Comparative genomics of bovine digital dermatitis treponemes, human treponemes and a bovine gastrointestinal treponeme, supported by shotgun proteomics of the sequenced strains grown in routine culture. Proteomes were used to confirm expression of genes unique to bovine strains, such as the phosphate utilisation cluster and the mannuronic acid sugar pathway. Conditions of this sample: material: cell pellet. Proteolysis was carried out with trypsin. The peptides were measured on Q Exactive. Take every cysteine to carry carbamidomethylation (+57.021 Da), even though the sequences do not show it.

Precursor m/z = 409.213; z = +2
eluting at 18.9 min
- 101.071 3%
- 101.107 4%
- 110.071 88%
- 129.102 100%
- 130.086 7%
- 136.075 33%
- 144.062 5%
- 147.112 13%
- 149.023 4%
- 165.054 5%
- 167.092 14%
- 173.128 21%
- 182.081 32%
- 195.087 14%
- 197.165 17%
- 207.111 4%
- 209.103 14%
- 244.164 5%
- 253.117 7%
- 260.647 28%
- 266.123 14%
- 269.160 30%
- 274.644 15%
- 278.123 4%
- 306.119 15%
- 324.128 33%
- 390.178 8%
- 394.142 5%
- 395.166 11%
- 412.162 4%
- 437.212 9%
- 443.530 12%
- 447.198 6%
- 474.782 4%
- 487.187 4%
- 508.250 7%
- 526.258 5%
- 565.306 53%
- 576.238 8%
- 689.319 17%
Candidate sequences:
* KIEGHAY (99%)
PTMs: none; Chemical formula: C37H56N10O11; Explained intensity: 52%; Bonds covered: 6 of 6; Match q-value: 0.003; Protein: Pyruvate, phosphate dikinase (HMPREF9195_01616, A0AA87NSD1); Protein positions: 716-722; Measured neutral mass: 816.411 Da; Order not fixed by the main ion series: none
Peak assignments: a1 (101.107), imm H (110.071), imm Y (136.075), y1 (182.081), y2 (253.117), int. GHA (266.123), b5-NH3++ (274.644), int. EGH-H2O (306.119), int. EGH (324.128), y3 (390.178), int. EGHA (395.166), int. IEGH (437.212), y4 (447.198), b5 (565.306), y5 (576.238), y6 (689.319)